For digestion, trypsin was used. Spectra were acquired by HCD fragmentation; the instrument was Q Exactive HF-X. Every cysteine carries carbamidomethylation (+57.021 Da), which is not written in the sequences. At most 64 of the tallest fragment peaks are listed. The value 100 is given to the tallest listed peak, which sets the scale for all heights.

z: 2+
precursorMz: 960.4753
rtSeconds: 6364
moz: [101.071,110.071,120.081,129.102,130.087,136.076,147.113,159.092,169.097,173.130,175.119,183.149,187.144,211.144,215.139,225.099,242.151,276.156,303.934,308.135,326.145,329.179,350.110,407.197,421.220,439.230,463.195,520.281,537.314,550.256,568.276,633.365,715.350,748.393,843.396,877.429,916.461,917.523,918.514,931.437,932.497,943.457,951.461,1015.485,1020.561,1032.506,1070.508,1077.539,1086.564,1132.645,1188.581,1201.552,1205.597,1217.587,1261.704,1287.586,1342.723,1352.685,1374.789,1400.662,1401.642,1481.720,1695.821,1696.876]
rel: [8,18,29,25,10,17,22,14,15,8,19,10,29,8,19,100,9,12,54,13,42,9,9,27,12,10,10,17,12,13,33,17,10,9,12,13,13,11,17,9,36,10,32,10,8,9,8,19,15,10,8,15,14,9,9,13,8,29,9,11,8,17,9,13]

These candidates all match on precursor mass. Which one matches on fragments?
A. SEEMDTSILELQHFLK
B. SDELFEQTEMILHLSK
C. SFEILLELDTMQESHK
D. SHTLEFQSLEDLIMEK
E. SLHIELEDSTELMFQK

Candidate D, SHTLEFQSLEDLIMEK. b and y ion matches: 1 for A, 1 for B, 1 for C, 20 for D and 1 for E.

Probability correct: 99%
Labelled peaks: 101.071 is Imm-Q, 110.071 is Imm-H, 120.081 is Imm-F, 129.102 is y1-H2O, 130.087 is y1-NH3, 147.113 is y1, 187.144 is int. TL-CO, 215.139 is int. TL, 225.099 is b2, 276.156 is y2, 308.135 is b3-H2O, 326.145 is b3, 407.197 is y3, 421.220 is b4-H2O, 439.230 is b4, 520.281 is y4, 550.256 is b5-H2O, 568.276 is b5, 633.365 is y5, 715.350 is b6, 748.393 is y6, 843.396 is b7, 877.429 is y7, 951.461 is prec-H2O(2+), 1077.539 is y9, 1188.581 is y10-NH3, 1205.597 is y10, 1287.586 is b11, 1352.685 is y11, 1400.662 is b12, 1481.720 is y12, 1695.821 is y14